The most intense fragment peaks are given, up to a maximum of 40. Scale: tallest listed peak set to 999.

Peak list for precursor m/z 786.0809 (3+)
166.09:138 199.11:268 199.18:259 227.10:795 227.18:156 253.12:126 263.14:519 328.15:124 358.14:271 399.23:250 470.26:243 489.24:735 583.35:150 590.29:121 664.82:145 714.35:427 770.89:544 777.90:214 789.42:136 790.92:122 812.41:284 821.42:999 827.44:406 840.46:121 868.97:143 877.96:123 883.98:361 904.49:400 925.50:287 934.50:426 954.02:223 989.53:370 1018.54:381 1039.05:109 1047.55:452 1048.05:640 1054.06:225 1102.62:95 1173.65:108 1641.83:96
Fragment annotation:
199.18	a(2)
227.18	b(2)
263.14	y(2)
328.15	int(TPE)
358.14	int(PEM)
489.24	y(4)
590.29	y(5)
777.90	b(13)++
827.44	b(14)++
883.98	b(15)++
925.50	b(16)-H2O++
934.50	b(16)++
1039.05	b(18)-NH3++
1047.55	b(18)++
1048.05	b(18)++ iso1
Match: ILPNQGKM[Oxidation]REIEEVLTPEML (0.90)
Modified residues: oxidation on M8; Elemental formula: C102H174N26O33S2; Calculated monoisotopic mass: 2355.2178 Da; Mass error: +1.3 ppm; Cleavages seen: 6 of 19; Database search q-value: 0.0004; Neutral mass: 2355.221 Da; Order not fixed by the main ion series: P3-E13, P17-E18, M19-L20

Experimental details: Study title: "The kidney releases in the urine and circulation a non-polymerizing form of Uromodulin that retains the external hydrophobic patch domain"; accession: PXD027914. Sampled organism(s): Homo sapiens. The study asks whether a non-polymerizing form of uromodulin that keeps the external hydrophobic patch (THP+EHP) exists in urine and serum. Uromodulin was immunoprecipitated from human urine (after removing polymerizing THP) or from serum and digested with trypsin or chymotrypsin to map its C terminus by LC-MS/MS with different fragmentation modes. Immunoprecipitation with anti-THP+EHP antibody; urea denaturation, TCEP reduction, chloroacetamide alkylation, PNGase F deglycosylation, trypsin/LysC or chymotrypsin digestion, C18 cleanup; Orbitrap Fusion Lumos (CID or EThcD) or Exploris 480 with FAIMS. Conditions of this sample: method: Orbitrap Fusion Lumos, chymotrypsin digest, EThcD. Protein digestion was performed with chymotrypsin. Precursors were fragmented using HCD.